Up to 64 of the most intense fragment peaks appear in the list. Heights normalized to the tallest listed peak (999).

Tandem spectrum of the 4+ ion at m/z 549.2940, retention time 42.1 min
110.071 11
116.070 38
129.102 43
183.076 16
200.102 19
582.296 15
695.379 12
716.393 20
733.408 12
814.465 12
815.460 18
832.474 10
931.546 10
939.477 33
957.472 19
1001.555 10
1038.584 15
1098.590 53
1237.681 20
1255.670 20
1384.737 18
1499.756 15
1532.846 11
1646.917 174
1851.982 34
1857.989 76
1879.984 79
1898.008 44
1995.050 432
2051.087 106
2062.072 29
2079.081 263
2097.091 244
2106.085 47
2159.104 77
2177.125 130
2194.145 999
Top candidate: AQHGRFLEIGKFDLSKNHP
Est. probability: 0.90
Modified residues: none
Molecular formula: C99H152N30O27
Backbone bonds with an ion: 8 of 18
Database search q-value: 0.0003
Source protein: Fatty acid synthase (FASN, Q71SP7)
Protein positions: 1763-1781
Precursor neutral mass: 2193.147 Da
Fragment ions: 116.07 [y1]; 582.30 [y5]; 695.38 [y6]; 957.47 [y8]; 1255.67 [y11]; 1857.99 [y16]; 1995.05 [y17]; 200.10 [b2]; 939.48 [b8]; 1237.68 [b11]; 1384.74 [b12]; 1499.76 [b13]; 2079.08 [b18]; 2106.09 [y18-NH3]; 183.08 [b2-NH3]; 2062.07 [b18-NH3]; 2051.09 [a18]; 2194.15 [prec]; 110.07 [imm. H]

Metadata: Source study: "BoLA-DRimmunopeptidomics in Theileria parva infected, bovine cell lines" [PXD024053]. Sample: Bos taurus. No protease was used to prepare these peptides.